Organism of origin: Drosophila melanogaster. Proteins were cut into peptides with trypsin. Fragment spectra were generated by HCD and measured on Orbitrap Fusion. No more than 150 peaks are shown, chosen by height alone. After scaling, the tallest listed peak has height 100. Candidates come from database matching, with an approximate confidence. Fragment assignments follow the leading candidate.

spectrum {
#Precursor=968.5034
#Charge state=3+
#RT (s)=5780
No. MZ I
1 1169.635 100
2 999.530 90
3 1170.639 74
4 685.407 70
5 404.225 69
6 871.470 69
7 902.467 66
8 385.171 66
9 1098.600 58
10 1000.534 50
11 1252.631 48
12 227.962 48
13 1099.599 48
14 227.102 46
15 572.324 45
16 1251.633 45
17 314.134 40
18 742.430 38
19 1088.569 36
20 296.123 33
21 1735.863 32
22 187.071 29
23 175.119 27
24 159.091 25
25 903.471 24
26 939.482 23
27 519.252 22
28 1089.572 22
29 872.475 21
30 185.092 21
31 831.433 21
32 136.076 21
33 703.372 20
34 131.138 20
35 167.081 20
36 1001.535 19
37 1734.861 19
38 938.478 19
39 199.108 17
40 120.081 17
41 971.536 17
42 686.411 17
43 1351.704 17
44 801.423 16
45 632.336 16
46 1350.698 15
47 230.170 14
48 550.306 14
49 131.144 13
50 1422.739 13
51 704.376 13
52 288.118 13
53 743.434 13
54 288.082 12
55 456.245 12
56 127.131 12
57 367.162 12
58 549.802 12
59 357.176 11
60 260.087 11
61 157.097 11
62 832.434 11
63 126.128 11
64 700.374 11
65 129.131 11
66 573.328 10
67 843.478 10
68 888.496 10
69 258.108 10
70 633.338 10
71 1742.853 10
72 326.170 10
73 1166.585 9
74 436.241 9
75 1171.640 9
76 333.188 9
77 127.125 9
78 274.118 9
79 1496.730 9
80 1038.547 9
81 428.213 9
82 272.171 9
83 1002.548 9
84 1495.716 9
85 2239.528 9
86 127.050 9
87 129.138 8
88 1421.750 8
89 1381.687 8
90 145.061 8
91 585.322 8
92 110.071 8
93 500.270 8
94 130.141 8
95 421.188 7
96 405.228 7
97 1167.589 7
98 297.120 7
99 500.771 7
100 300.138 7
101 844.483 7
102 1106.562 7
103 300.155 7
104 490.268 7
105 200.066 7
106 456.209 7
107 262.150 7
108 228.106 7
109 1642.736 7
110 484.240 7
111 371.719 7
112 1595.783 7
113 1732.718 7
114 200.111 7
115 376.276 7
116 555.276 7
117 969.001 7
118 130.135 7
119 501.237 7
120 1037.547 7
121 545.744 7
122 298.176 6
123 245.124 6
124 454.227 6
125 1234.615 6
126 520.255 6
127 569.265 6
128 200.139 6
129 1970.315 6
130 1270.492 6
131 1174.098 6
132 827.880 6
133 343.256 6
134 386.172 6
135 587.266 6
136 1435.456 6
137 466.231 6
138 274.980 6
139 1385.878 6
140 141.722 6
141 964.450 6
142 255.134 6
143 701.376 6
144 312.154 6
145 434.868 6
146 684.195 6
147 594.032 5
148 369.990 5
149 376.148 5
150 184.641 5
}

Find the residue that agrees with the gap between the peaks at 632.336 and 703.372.
Observed 71.036, residue mass 71.037, matched to alanine (A).

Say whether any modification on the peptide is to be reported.
Yes, as follows: a TMT 6/10/11-plex tag on the N-terminus.

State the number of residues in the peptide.
Number of residues: 26.

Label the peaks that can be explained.
175.119 (y1); 262.150 (y2); 333.188 (y3); 404.225 (y4); 519.252 (y5); 632.336 (y6); 703.372 (y7); 831.433 (y8); 902.467 (y9); 1088.569 (y11); 1251.633 (y12); 1350.698 (y13); 1421.750 (y14); 1734.861 (y17); 1166.585 (y23(2+)); 572.324 (b3); 685.407 (b4); 742.430 (b5); 871.470 (b6); 999.530 (b7); 1098.600 (b8); 1169.635 (b9); 245.124 (y2-NH3); 501.237 (y5-H2O); 1234.615 (y12-NH3); 843.478 (a6); 971.536 (a7); 157.097 (internal PS-CO); 167.081 (internal PS-H2O); 185.092 (internal PS); 187.071 (internal GE); 258.108 (internal EQ); 288.118 (internal SEA); 296.123 (internal PSE-H2O); 300.155 (internal EIG); 314.134 (internal PSE); 357.176 (internal NEI); 385.171 (internal APSE); 428.213 (internal IGEQ); 484.240 (internal PSEAV); 136.076 (immonium Y); 230.170 (tag ion); 126.128 (tag reporter); 127.125 (tag reporter); 127.131 (tag reporter); 129.131 (tag reporter); 129.138 (tag reporter); 130.135 (tag reporter); 130.141 (tag reporter); 131.138 (tag reporter); 131.144 (tag reporter); 386.172 (internal APSE 13C); 405.228 (y4 13C); 520.255 (y5 13C); 573.328 (b3 13C); 633.338 (y6 13C); 686.411 (b4 13C); 704.376 (y7 13C); 743.434 (b5 13C); 832.434 (y8 13C); 844.483 (a6 13C); 872.475 (b6 13C); 903.471 (y9 13C); 1000.534 (b7 13C); 1001.535 (b7 13C2); 1089.572 (y11 13C); 1099.599 (b8 13C); 1170.639 (b9 13C); 1171.640 (b9 13C2); 1252.631 (y12 13C); 1351.704 (y13 13C); 1735.863 (y17 13C)

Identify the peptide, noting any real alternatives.
[+229.1629]-VNEIGEQVAPSEAVYSVAQALDAASR
Certainty: 0.99
Could also be: -

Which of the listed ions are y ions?
y1, y2, y3, y4, y5, y6, y7, y8, y9, y11, y12, y13, y14, y17 and y23.

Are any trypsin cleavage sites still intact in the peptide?
There are none.

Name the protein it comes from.
Multifunctional protein r (r, P05990), residues 532 to 557.